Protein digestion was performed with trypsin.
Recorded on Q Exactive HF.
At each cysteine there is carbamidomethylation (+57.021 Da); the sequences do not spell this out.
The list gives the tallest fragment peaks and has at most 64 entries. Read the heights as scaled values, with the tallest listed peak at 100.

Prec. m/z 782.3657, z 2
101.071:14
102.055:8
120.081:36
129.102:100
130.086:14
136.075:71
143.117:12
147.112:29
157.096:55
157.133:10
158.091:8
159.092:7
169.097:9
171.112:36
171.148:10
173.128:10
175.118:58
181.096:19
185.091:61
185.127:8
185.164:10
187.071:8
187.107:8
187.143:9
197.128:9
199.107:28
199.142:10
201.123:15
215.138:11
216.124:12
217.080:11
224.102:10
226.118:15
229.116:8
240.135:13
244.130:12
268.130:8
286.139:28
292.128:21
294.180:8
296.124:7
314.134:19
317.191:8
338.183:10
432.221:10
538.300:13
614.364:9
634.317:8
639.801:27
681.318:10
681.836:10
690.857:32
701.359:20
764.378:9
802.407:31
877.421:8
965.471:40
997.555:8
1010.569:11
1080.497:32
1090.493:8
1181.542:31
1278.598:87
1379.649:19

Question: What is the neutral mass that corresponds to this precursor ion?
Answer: M = (m/z − 1.00728) × 2 = 1562.717 Da.

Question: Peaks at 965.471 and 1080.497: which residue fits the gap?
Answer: The match is aspartate (D): gap 115.026, residue mass 115.027.

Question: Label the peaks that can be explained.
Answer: 175.118 y1 | 338.183 y2 | 538.300 y4 | 701.359 y5 | 802.407 y6 | 965.471 y7 | 1080.497 y8 | 1181.542 y9 | 1278.598 y10 | 639.801 y10(2+) | 1379.649 y11 | 185.091 b2 | 286.139 b3 | 158.091 y1-NH3 | 681.318 y11-H2O(2+) | 268.130 b3-H2O | 157.096 a2 | 171.112 internal PT-CO | 173.128 internal TV-CO | 181.096 internal PT-H2O | 199.107 internal PT | 201.123 internal TV | 217.080 internal TD | 296.124 internal PTD-H2O | 314.134 internal PTD | 136.075 imm. Y

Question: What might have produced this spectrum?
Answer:
* SPTPTDYTYTVYR [99%]

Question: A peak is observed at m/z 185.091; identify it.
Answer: m/z 185.091 corresponds to b2, i.e. the first 2 residues (SP), charge 1+.